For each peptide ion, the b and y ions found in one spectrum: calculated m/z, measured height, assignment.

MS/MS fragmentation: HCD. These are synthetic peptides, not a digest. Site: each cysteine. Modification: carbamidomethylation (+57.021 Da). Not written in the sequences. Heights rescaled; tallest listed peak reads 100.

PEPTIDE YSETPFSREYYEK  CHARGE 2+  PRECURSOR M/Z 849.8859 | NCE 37
[147.113,29%] = y1
[251.103,31%] = b2
[276.155,13%] = y2
[380.145,7%] = b3
[439.219,11%] = y3
[481.193,5%] = b4
[561.267,2%] = y8(2+)
[602.282,7%] = y4
[609.793,20%] = y9(2+)
[660.317,5%] = y10(2+)
[724.838,1%] = y11(2+)
[731.325,3%] = y5
[768.354,3%] = y12(2+)
[887.426,4%] = y6
[968.447,5%] = b8
[974.458,12%] = y7
[1097.490,9%] = b9
[1121.526,14%] = y8
[1218.579,100%] = y9
[1260.553,8%] = b10
[1319.627,13%] = y10
[1423.616,4%] = b11
[1448.669,7%] = y11
[1535.701,7%] = y12
[1552.659,4%] = b12

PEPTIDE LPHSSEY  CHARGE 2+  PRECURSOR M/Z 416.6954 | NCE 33
[182.081,100%] = y1
[211.144,3%] = b2
[348.203,14%] = b3
[435.235,6%] = b4
[522.267,8%] = b5
[622.247,4%] = y5
[651.310,11%] = b6
[719.299,12%] = y6

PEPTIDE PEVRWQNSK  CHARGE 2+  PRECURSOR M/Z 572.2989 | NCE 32
[147.113,90%] = y1
[227.103,72%] = b2
[234.145,51%] = y2
[326.171,10%] = b3
[348.188,36%] = y3
[398.709,17%] = b6(2+)
[455.730,40%] = b7(2+)
[459.251,100%] = y7(2+)
[476.246,7%] = y4
[482.272,29%] = b4
[499.246,18%] = b8(2+)
[523.773,17%] = y8(2+)
[662.326,22%] = y5
[668.352,16%] = b5
[796.410,65%] = b6
[818.427,18%] = y6
[910.453,66%] = b7
[917.495,60%] = y7
[997.485,38%] = b8
[1046.538,53%] = y8

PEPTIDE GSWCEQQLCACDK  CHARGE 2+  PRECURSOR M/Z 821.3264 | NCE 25
[147.113,9%] = y1
[262.140,20%] = y2
[331.140,9%] = b3
[422.170,41%] = y3
[491.171,13%] = b4
[493.208,55%] = y4
[620.213,15%] = b5
[653.238,100%] = y5
[656.260,42%] = y10(2+)
[748.272,14%] = b6
[749.300,68%] = y11(2+)
[766.322,74%] = y6
[792.816,4%] = y12(2+)
[876.331,17%] = b7
[894.381,55%] = y7
[989.415,21%] = b8
[1022.439,56%] = y8
[1149.445,10%] = b9
[1151.482,73%] = y9
[1220.482,7%] = b10
[1311.513,61%] = y10
[1380.513,5%] = b11
[1495.540,5%] = b12
[1497.592,1%] = y11

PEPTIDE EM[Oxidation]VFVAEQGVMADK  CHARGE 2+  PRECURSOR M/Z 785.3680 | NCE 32
[147.113,7%] = y1
[262.140,10%] = y2
[277.085,54%] = b2
[333.177,13%] = y3
[376.154,28%] = b3
[464.217,36%] = y4
[523.222,9%] = b4
[563.286,9%] = y5
[620.307,25%] = y6
[748.366,13%] = y7
[877.408,24%] = y8
[948.445,100%] = y9
[1047.514,49%] = y10
[1194.582,40%] = y11
[1293.651,20%] = y12